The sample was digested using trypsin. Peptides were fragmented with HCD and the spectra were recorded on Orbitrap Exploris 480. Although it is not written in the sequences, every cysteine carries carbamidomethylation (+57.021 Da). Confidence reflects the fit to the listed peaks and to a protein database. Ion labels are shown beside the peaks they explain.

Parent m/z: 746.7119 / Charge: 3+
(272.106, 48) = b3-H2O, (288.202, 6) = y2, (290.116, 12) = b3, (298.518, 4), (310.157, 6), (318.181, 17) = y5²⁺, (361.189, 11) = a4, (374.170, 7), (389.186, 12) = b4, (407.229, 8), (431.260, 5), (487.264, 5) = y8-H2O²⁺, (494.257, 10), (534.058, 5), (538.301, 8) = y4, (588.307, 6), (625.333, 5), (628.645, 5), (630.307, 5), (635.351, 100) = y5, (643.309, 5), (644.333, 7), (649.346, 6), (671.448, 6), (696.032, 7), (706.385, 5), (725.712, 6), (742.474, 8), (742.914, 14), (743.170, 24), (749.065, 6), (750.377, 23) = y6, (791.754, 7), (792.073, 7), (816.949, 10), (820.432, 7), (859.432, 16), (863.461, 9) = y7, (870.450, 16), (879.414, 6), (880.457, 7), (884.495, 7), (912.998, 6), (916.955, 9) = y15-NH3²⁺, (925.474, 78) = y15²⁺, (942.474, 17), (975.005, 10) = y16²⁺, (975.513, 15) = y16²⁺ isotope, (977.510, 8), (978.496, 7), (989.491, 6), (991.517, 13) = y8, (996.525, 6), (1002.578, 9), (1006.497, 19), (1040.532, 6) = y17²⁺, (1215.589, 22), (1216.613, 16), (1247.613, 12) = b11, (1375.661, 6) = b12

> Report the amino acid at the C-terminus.
Arginine, written R.

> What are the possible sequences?
GTMVPVRDYLDQLDPSYLR 99%